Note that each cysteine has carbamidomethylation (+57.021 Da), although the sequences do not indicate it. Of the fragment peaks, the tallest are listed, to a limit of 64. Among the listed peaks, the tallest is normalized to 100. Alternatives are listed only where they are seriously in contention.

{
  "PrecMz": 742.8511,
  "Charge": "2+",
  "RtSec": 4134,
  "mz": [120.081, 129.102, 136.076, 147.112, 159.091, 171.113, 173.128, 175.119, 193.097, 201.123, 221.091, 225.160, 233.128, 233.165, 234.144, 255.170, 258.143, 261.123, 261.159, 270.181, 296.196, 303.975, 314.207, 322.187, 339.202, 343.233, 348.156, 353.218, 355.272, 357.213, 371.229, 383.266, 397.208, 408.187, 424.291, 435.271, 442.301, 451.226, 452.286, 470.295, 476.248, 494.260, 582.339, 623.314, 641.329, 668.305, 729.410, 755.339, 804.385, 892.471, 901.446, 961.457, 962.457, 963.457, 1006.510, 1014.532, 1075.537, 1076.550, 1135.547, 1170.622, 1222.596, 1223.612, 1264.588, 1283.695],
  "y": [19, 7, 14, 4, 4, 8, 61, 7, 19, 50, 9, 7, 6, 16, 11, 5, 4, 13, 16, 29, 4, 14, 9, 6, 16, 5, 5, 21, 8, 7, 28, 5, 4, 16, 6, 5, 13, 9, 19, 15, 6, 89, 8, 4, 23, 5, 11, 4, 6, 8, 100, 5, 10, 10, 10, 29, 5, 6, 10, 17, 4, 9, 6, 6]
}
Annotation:
* 175.12 = y1
* 322.19 = y2
* 435.27 = y3
* 582.34 = y4
* 729.41 = y5
* 892.47 = y6
* 1006.51 = y7
* 1135.55 = y8
* 1264.59 = y9
* 221.09 = b2
* 193.10 = a2
* 120.08 = imm F
* 136.08 = imm Y
Possible peptides:
- GYEENYFFIFR 90%
Chemical formula: C73H93N15O19
Calculated mass: 1483.6772 Da
Share of listed intensity explained: 15%
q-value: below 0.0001
Measured neutral mass: 1483.688 Da
Order not shown by the fragments: G1-Y2
Probable second peptide in the scan: SIIGVIPYFPYSK (2+), giving y1 147.11, b2 201.12, y2 234.14, b3 314.21, b4 371.23, y3 397.21, b5 470.30, y4 494.26, y5 641.33, y7 901.45, y8 1014.53, y10 1170.62, y11 1283.70

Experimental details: organism=Homo sapiens. Protease for the digest: trypsin. Which instrument and fragmentation? Q Exactive HF and HCD.